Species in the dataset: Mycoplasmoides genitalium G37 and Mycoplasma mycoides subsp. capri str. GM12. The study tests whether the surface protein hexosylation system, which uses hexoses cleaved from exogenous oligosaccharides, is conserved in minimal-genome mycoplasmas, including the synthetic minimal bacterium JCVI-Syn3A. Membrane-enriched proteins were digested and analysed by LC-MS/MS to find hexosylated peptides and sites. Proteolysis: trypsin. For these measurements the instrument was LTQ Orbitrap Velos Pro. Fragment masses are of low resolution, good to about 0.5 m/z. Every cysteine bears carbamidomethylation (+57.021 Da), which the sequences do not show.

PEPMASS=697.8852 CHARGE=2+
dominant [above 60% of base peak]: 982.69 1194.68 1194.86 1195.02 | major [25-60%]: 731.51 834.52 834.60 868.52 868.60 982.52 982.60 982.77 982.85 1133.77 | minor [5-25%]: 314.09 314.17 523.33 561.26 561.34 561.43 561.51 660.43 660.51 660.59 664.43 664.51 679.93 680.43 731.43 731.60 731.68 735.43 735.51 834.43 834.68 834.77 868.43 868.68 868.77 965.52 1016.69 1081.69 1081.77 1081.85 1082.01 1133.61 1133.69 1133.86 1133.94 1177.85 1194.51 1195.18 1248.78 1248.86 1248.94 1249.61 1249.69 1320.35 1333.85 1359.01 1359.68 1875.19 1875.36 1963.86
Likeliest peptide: AELVNHAVSLVDK (almost certain)
PTMs: none
Precursor mass error: -0.5 ppm
Intensity explained: 31%
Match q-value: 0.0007
Protein match: Small ribosomal subunit protein bS20 (rpsT, Q6MUE6)
Precursor neutral mass: 1393.756 Da
Peaks accounted for: 561.43 = y5+ | 660.51 = y6+ | 731.51 = y7+ | 868.60 = y8+ | 982.69 = y9+ | 1081.69 = y10+ | 1194.86 = y11+ | 314.17 = b3+ | 664.43 = b6+ | 735.51 = b7+ | 834.60 = b8+ | 1133.77 = b11+ | 1248.86 = b12+ | 1177.85 = y11-NH3+ | 1016.69 = b10-H2O+